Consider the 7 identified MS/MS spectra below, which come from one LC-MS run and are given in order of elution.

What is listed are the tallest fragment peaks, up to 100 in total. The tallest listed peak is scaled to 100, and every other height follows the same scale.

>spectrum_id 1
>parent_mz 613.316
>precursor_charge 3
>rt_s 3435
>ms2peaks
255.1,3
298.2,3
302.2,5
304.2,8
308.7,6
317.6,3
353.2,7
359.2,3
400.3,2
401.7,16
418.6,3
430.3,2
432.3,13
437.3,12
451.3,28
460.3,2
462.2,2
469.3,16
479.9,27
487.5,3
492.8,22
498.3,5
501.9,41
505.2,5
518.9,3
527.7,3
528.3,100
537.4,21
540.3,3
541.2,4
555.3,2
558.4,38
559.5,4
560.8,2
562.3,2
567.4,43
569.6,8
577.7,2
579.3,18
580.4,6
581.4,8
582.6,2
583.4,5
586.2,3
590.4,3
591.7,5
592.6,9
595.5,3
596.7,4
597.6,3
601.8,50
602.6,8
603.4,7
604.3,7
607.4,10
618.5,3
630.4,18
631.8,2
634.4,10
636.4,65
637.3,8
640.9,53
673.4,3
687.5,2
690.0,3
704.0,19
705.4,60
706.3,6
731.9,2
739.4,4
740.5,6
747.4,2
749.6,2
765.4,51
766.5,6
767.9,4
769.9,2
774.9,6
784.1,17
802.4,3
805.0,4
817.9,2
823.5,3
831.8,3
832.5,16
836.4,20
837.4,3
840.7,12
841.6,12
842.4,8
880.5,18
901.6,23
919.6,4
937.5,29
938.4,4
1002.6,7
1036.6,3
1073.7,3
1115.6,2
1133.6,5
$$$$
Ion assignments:
* 304.2 = y2
* 432.3 = y3
* 579.3 = y4
* 636.4 = y5
* 765.4 = y6
* 836.4 = y7
* 937.5 = y8
* 1036.6 = y9
* 518.9 = y9²⁺
* 1133.6 = y10
* 567.4 = y10²⁺
* 400.3 = b2
* 634.4 = b4
* 705.4 = b5
* 901.6 = b7
* 451.3 = b7²⁺
* 1002.6 = b8
* 501.9 = b8²⁺
* 1073.7 = b9
* 537.4 = b9²⁺
* 601.8 = b10²⁺
* 630.4 = b11²⁺
* 704.0 = b12²⁺
* 832.5 = b14²⁺
* 562.3 = y4-NH3
* 747.4 = y6-H2O
* 558.4 = y10-H2O²⁺
* 492.8 = b8-H2O²⁺
* 528.3 = b9-H2O²⁺
* 469.3 = y8²⁺ or b3-H2O
* 607.4 = p-H2O³⁺
* 580.4 = y4 iso1
* 637.3 = y5 iso1
* 706.3 = b5 iso1
* 766.5 = y6 iso1
* 837.4 = y7 iso1
* 938.4 = y8 iso1
Suggested sequence: [+229.1629]-VASM[+15.9949]APVTAEGFQER
Posterior probability: 0.99
Explained intensity: 67%

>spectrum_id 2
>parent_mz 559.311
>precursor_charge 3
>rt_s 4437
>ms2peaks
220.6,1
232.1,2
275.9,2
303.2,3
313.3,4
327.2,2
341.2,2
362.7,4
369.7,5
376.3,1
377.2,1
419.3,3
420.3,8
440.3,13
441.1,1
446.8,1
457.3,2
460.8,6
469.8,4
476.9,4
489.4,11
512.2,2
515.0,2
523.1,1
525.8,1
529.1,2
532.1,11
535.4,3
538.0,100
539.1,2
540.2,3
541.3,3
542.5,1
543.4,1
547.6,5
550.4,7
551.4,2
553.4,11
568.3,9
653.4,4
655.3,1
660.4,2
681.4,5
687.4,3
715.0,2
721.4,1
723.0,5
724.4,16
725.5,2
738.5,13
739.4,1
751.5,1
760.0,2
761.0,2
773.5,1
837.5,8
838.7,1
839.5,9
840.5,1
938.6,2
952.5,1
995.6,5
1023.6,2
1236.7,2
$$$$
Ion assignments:
* 303.2 = y3
* 440.3 = y4
* 568.3 = y5
* 681.4 = y6
* 738.5 = y7
* 369.7 = y7²⁺
* 839.5 = y8
* 420.3 = y8²⁺
* 952.5 = y9
* 476.9 = y9²⁺
* 1023.6 = y10
* 540.2 = b2
* 653.4 = b3
* 724.4 = b4
* 362.7 = b4²⁺
* 837.5 = b5
* 419.3 = b5²⁺
* 938.6 = b6
* 469.8 = b6²⁺
* 995.6 = b7
* 1236.7 = b9
* 687.4 = b10²⁺
* 723.0 = b11²⁺
* 460.8 = b6-H2O²⁺
* 489.4 = b7-H2O²⁺
* 553.4 = p-H2O³⁺
* 441.1 = y4 iso1
* 725.5 = b4 iso1
* 739.4 = y7 iso1
* 838.7 = b5 iso1
* 840.5 = y8 iso1
Suggested sequence: [+229.1629]-M[+15.9949]YIALTGLQHAGR
Posterior probability: 0.99
Explained intensity: 48%

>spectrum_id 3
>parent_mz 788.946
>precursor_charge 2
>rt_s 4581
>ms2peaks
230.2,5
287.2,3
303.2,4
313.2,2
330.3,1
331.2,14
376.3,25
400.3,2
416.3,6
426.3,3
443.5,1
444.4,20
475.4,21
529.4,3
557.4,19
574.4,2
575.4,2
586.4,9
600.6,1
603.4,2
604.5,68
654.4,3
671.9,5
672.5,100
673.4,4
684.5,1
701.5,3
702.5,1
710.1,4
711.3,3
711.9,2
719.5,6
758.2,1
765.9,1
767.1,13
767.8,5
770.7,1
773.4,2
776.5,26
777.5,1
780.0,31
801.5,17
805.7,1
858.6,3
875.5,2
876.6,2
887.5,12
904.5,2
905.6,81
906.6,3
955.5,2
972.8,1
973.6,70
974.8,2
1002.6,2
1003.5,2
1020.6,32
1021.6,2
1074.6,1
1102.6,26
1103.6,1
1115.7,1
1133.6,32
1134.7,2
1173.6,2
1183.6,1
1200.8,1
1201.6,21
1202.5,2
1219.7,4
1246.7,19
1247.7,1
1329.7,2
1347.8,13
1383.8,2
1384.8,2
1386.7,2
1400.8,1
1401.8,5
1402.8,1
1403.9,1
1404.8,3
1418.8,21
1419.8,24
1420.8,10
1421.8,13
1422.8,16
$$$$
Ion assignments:
* 376.3 = y1
* 475.4 = y2
* 604.5 = y3
* 719.5 = y4
* 776.5 = y5
* 905.6 = y6
* 1020.6 = y7
* 1133.6 = y8
* 1246.7 = y9
* 331.2 = b1
* 444.4 = b2
* 557.4 = b3
* 672.5 = b4
* 801.5 = b5
* 858.6 = b6
* 973.6 = b7
* 1102.6 = b8
* 1201.6 = b9
* 586.4 = y3-H2O
* 701.5 = y4-H2O
* 887.5 = y6-H2O
* 1002.6 = y7-H2O
* 426.3 = b2-H2O
* 654.4 = b4-H2O
* 955.5 = b7-H2O
* 303.2 = a1
* 416.3 = a2
* 529.4 = a3
* 773.4 = a5
* 780.0 = p-H2O²⁺
* 673.4 = b4 iso1
* 777.5 = y5 iso1
* 906.6 = y6 iso1
* 1021.6 = y7 iso1
* 1103.6 = b8 iso1
* 1134.7 = y8 iso1
* 1202.5 = b9 iso1
* 1247.7 = y9 iso1
Suggested sequence: [+229.1629]-TILDEGDEVK[+229.1629]
Posterior probability: 0.99
Explained intensity: 78%

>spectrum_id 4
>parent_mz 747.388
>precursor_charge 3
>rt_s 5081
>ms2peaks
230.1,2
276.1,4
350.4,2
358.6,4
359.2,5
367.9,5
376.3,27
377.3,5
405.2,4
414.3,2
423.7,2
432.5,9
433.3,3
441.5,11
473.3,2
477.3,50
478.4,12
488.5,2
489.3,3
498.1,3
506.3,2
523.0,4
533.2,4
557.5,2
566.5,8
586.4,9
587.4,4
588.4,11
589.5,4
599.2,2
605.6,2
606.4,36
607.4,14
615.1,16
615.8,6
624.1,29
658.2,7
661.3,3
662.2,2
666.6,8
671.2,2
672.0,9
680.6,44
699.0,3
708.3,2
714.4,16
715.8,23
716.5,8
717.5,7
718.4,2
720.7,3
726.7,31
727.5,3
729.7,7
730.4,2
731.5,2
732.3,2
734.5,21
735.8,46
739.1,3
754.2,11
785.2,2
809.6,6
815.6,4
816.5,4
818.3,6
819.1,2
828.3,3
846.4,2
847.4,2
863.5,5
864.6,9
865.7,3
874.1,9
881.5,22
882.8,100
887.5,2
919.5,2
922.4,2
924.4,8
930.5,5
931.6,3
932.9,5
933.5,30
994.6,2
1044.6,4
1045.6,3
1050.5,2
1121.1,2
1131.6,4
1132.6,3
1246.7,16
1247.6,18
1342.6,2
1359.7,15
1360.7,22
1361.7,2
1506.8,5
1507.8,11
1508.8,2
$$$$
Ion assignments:
* 376.3 = y1
* 477.3 = y2
* 606.4 = y3
* 734.5 = y4
* 367.9 = y4²⁺
* 881.5 = y5
* 441.5 = y5²⁺
* 994.6 = y6
* 473.3 = b2
* 586.4 = b3
* 714.4 = b4
* 815.6 = b5
* 930.5 = b6
* 1044.6 = b7
* 523.0 = b7²⁺
* 1131.6 = b8
* 566.5 = b8²⁺
* 1246.7 = b9
* 624.1 = b9²⁺
* 1359.7 = b10
* 680.6 = b10²⁺
* 1506.8 = b11
* 754.2 = b11²⁺
* 882.8 = b13²⁺
* 359.2 = y1-NH3
* 588.4 = y3-H2O
* 716.5 = y4-H2O
* 863.5 = y5-H2O
* 615.1 = b9-H2O²⁺
* 377.3 = y1 iso1
* 478.4 = y2 iso1
* 587.4 = b3 iso1
* 589.5 = y3-H2O iso1
* 607.4 = y3 iso1
* 931.6 = b6 iso1
* 1045.6 = b7 iso1
* 1132.6 = b8 iso1
Suggested sequence: [+229.1629]-QDIQTDNSDIFQETK[+229.1629]
Posterior probability: 0.99
Explained intensity: 59%

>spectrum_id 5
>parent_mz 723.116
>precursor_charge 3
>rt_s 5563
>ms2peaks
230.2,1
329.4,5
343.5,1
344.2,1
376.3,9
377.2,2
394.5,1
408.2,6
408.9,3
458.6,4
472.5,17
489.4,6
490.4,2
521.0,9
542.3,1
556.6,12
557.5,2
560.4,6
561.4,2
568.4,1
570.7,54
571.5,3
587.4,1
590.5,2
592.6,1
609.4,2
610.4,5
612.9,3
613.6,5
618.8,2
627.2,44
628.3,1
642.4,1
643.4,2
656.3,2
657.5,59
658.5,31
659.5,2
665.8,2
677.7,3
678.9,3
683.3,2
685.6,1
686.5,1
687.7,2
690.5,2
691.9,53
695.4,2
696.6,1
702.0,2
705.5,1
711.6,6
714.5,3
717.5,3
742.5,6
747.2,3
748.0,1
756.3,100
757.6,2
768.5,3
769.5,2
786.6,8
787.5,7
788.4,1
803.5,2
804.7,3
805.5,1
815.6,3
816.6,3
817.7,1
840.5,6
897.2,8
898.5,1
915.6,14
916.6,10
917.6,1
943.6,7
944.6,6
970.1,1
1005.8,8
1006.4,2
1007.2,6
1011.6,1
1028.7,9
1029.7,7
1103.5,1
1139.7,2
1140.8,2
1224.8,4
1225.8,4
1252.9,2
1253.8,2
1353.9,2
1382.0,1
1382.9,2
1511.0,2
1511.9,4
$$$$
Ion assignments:
* 376.3 = y1
* 489.4 = y2
* 560.4 = y3
* 657.5 = y4
* 329.4 = y4²⁺
* 786.6 = y5
* 915.6 = y6
* 458.6 = y6²⁺
* 1028.7 = y7
* 1224.8 = y9
* 612.9 = y9²⁺
* 815.6 = b3
* 943.6 = b4
* 472.5 = b4²⁺
* 521.0 = b5²⁺
* 1139.7 = b6
* 570.7 = b6²⁺
* 627.2 = b7²⁺
* 691.9 = b8²⁺
* 1511.0 = b9
* 756.3 = b9²⁺
* 804.7 = b10²⁺
* 768.5 = y5-H2O
* 377.2 = y1 iso1
* 490.4 = y2 iso1
* 658.5 = y4 iso1
* 769.5 = y5-H2O iso1
* 916.6 = y6 iso1
* 1029.7 = y7 iso1
* 1225.8 = y9 iso1
Suggested sequence: [+229.1629]-K[+229.1629]VEQPVIEEPALK[+229.1629]
Posterior probability: 0.99
Explained intensity: 73%

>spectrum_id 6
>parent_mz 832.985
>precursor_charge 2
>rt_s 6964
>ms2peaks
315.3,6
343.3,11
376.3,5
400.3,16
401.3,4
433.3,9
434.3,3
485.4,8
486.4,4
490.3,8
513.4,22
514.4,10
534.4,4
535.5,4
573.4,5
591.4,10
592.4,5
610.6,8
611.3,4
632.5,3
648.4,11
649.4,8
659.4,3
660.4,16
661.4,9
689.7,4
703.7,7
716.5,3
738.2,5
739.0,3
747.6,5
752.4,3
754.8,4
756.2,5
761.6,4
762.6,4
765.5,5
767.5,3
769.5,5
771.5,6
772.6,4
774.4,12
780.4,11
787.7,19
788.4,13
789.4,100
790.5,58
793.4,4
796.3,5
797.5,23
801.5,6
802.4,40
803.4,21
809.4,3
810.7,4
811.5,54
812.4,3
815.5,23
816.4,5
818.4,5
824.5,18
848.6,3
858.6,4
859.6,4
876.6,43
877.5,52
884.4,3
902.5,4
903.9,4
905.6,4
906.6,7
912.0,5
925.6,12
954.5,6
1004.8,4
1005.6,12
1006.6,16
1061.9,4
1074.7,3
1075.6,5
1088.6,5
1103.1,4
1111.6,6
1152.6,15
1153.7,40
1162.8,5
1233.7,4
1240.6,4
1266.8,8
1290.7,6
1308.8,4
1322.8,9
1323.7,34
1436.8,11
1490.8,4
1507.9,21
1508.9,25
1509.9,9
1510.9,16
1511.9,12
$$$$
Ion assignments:
* 376.3 = y1
* 433.3 = y2
* 534.4 = y3
* 591.4 = y4
* 876.6 = y7
* 1005.6 = y8
* 1152.6 = y9
* 1322.8 = y11
* 343.3 = b1
* 400.3 = b2
* 513.4 = b3
* 660.4 = b4
* 1074.7 = b8
* 573.4 = y4-H2O
* 315.3 = a1
* 485.4 = a3
* 632.5 = a4
* 761.6 = a5
* 848.6 = a6
* 789.4 = y6 or b5
* 401.3 = b2 iso1
* 434.3 = y2 iso1
* 514.4 = b3 iso1
* 592.4 = y4 iso1
* 661.4 = b4 iso1
Suggested sequence: [+229.1629]-IGIFESPTGTGK[+229.1629]
Posterior probability: 0.99
Explained intensity: 30%

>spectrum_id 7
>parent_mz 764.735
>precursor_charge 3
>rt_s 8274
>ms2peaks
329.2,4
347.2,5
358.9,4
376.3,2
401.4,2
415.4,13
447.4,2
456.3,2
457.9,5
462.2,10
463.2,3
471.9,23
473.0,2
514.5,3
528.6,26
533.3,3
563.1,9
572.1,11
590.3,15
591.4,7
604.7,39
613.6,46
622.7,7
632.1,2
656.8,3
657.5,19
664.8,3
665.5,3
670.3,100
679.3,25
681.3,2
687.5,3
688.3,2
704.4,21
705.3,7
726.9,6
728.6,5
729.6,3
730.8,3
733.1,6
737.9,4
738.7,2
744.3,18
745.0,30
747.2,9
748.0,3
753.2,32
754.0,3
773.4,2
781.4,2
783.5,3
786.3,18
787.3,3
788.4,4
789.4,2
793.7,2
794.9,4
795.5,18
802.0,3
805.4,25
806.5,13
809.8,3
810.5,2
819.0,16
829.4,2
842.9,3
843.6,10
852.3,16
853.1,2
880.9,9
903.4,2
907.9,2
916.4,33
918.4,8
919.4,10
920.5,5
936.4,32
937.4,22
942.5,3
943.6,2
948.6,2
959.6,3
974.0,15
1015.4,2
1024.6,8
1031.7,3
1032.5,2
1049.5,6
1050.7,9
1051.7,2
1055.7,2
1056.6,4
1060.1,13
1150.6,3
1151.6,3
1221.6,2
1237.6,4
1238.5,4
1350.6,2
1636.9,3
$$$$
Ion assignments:
* 347.2 = y3
* 462.2 = y4
* 533.3 = y5
* 590.3 = y6
* 704.4 = y7
* 805.4 = y8
* 936.4 = y9
* 1049.5 = y10
* 1150.6 = y11
* 1237.6 = y12
* 1350.6 = y13
* 358.9 = b4²⁺
* 829.4 = b5
* 415.4 = b5²⁺
* 942.5 = b6
* 471.9 = b6²⁺
* 1055.7 = b7
* 528.6 = b7²⁺
* 572.1 = b8²⁺
* 679.3 = b10²⁺
* 744.3 = b11²⁺
* 852.3 = b13²⁺
* 880.9 = b14²⁺
* 916.4 = b15²⁺
* 329.2 = y3-H2O
* 788.4 = y8-NH3
* 918.4 = y9-H2O
* 919.4 = y9-NH3
* 613.6 = b9-H2O²⁺
* 670.3 = b10-H2O²⁺
* 1050.7 = b18-H2O²⁺
* 463.2 = y4 iso1
* 591.4 = y6 iso1
* 705.3 = y7 iso1
* 789.4 = y8-NH3 iso1
* 806.5 = y8 iso1
* 920.5 = y9-NH3 iso1
* 937.4 = y9 iso1
* 1151.6 = y11 iso1
* 1238.5 = y12 iso1
Suggested sequence: [+229.1629]-YGHELLISTLMTNGADTAR
Posterior probability: 0.99
Explained intensity: 60%

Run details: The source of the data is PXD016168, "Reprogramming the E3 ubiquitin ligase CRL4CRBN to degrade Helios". The specimen is from Homo sapiens. Conditions of this sample: run type: fraction series; strain: Jurkat; material: cells; health: T-cell acute lymphoblastic leukemia cell line; time: 4 hours; tmt channels: vehicle (DMSO) x3, ALV1 1 µM, ALV2 1 µM; fraction: 8. The digesting enzyme was trypsin. The mass spectrometer used was Orbitrap Fusion Lumos, with CID as the fragmentation method. The fragment scans are low resolution (about ±0.5 m/z).